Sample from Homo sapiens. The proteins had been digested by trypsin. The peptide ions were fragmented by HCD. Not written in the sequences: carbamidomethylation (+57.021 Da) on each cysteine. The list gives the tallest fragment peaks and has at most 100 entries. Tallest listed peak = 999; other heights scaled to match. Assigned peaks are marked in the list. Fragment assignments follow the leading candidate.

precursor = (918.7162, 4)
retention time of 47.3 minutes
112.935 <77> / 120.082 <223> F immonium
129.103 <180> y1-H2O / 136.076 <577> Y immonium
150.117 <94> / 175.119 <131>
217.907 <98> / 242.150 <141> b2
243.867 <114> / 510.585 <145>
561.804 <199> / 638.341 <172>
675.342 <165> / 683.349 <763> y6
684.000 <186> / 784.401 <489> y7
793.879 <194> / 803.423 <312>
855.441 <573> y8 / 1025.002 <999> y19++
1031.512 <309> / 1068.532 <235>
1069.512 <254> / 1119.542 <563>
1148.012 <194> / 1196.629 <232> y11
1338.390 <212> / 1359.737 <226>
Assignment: IQLKPEQFSSYLTSPDVGFSSYELVATPHNTSK via the M+1 peak - about even, 60%
Observed mass: 3670.836 Da (M+1 peak)